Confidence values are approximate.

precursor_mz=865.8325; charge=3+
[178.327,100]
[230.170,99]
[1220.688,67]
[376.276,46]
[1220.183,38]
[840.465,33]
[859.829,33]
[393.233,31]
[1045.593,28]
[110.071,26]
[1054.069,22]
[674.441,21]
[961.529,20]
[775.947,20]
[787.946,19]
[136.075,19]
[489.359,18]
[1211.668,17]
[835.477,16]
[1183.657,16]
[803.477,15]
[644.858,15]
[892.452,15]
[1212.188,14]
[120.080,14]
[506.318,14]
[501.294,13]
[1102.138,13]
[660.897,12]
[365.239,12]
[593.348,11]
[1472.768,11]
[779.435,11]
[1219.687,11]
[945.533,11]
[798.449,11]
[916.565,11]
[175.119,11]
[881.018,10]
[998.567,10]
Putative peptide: (tmt)-YLSLEQK(tmt)TEELEGQIK(tmt) 0.99
Mods: a TMT 6/10/11-plex tag on the N-terminus, a TMT 6/10/11-plex tag on K7 and a TMT 6/10/11-plex tag on K16
Molecular formula: C108[13C]12H198N23[15N]3O36
Precursor mass error: -0.7 ppm
Explained intensity: 52%
Cleavages seen: 12 of 15
Source protein: Early endosome antigen 1 (EEA1, Q15075)
Protein positions: 718-733
Neutral mass: 2594.476 Da
Matched peaks: 376.276 -> y1 | 489.359 -> y2 | 674.441 -> y4 | 803.477 -> y5 | 916.565 -> y6 | 881.018 -> y11²⁺ | 945.533 -> y12²⁺ | 1102.138 -> y15²⁺ | 393.233 -> b1 | 506.318 -> b2 | 593.348 -> b3 | 835.477 -> b5 | 660.897 -> b7²⁺ | 775.947 -> b9²⁺ | 840.465 -> b10²⁺ | 961.529 -> b12²⁺ | 1054.069 -> b14²⁺ | 365.239 -> a1 | 859.829 -> precursor-H2O³⁺ | 136.075 -> immonium Y | 230.170 -> whole tag

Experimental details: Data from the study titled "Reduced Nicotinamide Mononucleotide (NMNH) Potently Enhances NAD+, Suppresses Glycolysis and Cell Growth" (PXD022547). The origin of the sample is Homo sapiens. The study tests whether reduced nicotinamide mononucleotide (NMNH) raises NAD+ and NADH more strongly than NMN and how it affects glycolysis, the TCA cycle and cell growth. Proteomics of human cultured cells treated with NMNH or control used TMT sixplex labelling, so each run holds a mix of conditions, apparently split into HPLC fractions. The sample: material: cultured cells. Proteins were digested with trypsin. The instrument in this experiment was Orbitrap Fusion Lumos; ions were fragmented by HCD.